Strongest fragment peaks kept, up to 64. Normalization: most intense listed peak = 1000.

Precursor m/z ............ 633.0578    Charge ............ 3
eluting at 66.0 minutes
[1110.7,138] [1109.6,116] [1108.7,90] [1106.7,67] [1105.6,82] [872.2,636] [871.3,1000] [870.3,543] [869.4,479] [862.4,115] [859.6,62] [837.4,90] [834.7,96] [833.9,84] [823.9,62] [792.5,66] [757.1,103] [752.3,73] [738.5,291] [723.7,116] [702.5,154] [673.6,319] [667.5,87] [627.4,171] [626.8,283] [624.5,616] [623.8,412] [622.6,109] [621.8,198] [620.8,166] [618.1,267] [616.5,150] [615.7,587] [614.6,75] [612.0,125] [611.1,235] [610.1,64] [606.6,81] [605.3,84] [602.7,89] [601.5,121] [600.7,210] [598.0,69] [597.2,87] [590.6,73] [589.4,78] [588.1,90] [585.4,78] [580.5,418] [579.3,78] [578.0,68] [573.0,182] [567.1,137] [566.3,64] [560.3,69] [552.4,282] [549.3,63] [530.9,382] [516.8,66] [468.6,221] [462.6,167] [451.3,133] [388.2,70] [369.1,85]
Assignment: [TMTpro]-K[TMTpro]VSHVADTK[TMTpro]
Conf.: very high
Modifications: a TMTpro tag on the N-terminus, a TMTpro tag on K1 and a TMTpro tag on K9 | Elemental formula: C66[13C]21H148N16[15N]6O23 | Monoisotopic mass: 1896.1614 Da | Cleavages seen: 6 of 8 | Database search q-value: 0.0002 | Measured neutral mass: 1896.152 Da
Ions assigned: 451.3 = y1+, 462.6 = b3++, 530.9 = b4++, 552.4 = y2+, 580.5 = b5++, 615.7 = b6++, 627.4 = precursor-H2O+++, 667.5 = y3+, 673.6 = b7++, 738.5 = y4+, 837.4 = y5+

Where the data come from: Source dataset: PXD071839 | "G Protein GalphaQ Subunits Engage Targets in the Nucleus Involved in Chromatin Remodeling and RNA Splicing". The sample comes from Homo sapiens. Experimental condition: strain: HEK293A; material: cells; extract: streptavidin pulldown of biotinylated proteins; multiplexed conditions: Galphaq(Q209L)-TurboID, Galphaq(wild type)-TurboID, TurboID-CaaX control. Enzyme: trypsin. Acquisition: CID on Orbitrap Fusion. Expect fragment mass errors of up to 0.5 m/z.